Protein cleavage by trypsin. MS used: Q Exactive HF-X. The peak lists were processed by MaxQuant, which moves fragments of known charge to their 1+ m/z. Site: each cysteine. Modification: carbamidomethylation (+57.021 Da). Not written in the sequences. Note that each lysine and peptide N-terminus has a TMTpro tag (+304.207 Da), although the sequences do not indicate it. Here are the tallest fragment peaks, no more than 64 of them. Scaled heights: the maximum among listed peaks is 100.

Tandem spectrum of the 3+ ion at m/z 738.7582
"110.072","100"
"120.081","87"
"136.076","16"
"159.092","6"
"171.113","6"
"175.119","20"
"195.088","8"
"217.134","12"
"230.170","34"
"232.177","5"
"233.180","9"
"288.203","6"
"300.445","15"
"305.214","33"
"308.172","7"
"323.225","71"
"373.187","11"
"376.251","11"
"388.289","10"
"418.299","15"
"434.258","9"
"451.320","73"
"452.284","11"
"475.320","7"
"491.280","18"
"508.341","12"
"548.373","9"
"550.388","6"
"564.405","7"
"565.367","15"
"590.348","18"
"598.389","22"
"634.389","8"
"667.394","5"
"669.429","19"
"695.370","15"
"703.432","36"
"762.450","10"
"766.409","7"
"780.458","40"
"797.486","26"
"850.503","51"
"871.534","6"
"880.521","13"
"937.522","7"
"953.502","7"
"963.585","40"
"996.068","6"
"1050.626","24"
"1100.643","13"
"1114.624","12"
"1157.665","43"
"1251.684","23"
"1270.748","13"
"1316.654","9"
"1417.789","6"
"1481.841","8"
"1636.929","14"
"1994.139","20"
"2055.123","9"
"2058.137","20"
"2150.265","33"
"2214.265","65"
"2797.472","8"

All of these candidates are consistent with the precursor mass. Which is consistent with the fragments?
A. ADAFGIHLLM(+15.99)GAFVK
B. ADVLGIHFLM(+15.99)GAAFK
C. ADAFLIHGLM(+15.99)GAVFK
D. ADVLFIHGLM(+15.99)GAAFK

D, that is, ADVLFIHGLM(+15.99)GAAFK. The counts of b and y ions that match are 6 for A, 11 for B, 5 for C and 16 for D.

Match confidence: 0.99
Annotation:
110.072: H immonium
120.081: F immonium
171.113: int(GL)
195.088: int(HG)
305.214: intact tag
308.172: int(IHG)
376.251: b1
451.320: y1
491.280: b2
590.348: b3
598.389: y2
669.429: y3
703.432: b4
780.458: y5-NH3
797.486: y5
850.503: b5
880.521: y6-CH4SO
963.585: b6
1050.626: y8-CH4SO
1100.643: b7
1114.624: y8
1157.665: b8
1251.684: y9
1270.748: b9
1417.789: b10
1481.841: b12-CH4SO
2214.265: precursor